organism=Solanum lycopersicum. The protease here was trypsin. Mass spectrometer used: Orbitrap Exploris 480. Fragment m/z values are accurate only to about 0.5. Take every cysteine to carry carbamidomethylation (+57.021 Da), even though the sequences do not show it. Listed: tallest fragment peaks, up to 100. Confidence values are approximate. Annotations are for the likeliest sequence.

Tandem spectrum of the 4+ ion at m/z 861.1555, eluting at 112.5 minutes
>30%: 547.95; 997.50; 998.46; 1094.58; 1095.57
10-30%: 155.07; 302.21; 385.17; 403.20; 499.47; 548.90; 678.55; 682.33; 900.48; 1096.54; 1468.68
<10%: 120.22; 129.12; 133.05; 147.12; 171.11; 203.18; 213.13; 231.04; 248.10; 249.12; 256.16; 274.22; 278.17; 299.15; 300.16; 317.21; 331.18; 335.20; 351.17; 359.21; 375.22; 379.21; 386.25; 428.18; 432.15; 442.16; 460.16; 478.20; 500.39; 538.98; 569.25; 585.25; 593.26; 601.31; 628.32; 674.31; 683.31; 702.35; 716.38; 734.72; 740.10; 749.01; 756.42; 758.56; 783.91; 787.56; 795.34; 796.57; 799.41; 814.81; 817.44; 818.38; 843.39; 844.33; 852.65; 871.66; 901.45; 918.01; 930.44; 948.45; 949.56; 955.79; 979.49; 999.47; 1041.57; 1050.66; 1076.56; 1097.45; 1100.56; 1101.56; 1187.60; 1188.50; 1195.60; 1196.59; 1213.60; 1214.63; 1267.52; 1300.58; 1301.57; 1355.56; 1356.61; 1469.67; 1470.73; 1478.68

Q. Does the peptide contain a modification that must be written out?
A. No.

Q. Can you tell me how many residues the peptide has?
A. Number of residues: 32.

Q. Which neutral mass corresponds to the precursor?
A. Using (m/z − 1.00728) × 4, the mass is 3440.593 Da.

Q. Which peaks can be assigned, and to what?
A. y1 +K 147.12; y2 +M 278.17; y3 +T 379.21; y5 +TL 593.26; y6 +Y 756.42; y7 +S 843.39; y8 +G 900.48; y9 +P 997.50; y9^2 499.47; y10 +P 1094.58; y10^2 547.95; y25^2 1355.56; b2 +ET 231.04; b4 +SC 478.20; b20^2 1050.66; y1-H2O 129.12; y9-H2O 979.49; y10-H2O 1076.56; b2-H2O 213.13; b3-H2O 300.16; b4-H2O 460.16; a2 203.18; immonium F 120.22; y7 isotope 844.33; y8 isotope 901.45; y9 isotope 998.46; y10 isotope 1095.57

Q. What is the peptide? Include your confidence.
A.
- ETSCPASGDFVISHSQELPGFTPPGSYTLTMK: 99%

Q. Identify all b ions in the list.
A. b2, b4 and b20.

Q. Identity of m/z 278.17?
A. m/z 278.17 corresponds to y2, i.e. the last 2 residues (MK), charge 1+.